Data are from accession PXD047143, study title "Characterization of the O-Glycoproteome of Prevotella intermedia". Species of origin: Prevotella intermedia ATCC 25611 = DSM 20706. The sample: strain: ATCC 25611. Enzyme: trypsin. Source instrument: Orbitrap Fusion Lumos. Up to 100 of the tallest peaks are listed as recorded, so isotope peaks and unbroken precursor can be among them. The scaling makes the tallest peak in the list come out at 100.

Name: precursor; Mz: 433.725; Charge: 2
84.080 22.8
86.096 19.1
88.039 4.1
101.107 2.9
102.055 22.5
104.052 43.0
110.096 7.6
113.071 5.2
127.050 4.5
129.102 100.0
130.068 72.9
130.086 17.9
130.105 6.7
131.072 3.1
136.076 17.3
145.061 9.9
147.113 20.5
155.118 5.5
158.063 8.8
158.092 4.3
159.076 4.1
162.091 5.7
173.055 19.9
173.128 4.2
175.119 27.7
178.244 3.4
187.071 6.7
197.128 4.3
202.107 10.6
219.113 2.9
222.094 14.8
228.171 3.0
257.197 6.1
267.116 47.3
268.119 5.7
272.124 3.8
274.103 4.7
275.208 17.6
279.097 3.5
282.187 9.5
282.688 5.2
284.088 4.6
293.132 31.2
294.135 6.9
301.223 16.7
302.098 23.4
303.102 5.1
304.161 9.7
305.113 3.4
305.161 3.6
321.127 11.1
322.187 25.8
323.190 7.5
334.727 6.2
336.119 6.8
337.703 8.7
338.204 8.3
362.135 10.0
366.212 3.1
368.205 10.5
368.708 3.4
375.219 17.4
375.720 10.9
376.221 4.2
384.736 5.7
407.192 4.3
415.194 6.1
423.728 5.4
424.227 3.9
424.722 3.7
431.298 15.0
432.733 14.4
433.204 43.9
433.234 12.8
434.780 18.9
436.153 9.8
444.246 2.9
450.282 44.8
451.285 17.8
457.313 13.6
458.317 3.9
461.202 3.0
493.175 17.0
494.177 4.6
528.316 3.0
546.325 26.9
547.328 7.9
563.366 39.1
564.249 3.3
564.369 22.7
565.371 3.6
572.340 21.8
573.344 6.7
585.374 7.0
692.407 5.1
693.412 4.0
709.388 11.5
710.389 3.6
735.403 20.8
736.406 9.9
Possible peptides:
1. [Delta:H(2)C(2)]-MYDGVKK (60%)
2. anything else (40%)
Measured neutral mass: 865.435 Da
Marked peaks: imm K-17 at 84.080 | imm D at 88.039 | imm K at 101.107 | imm M at 104.052 | y1-18 at 129.102 | a1 at 130.068 | y1-17 at 130.086 | y1-18 iso1 at 130.105 | a1 iso1 at 131.072 | imm Y at 136.076 | y1 at 147.113 | b1 at 158.063 | y2-18 at 257.197 | internal DGV at 272.124 | y2 at 275.208 | a2 at 293.132 | a2 iso1 at 294.135 | b2 at 321.127 | internal YDG at 336.119 | p-18(2+) at 424.722 | y4 at 431.298 | b3 at 436.153 | b4 at 493.175 | b4 iso1 at 494.177 | y5-18 at 528.316 | y5 at 546.325 | y5 iso1 at 547.328 | y6 at 709.388 | y6 iso1 at 710.389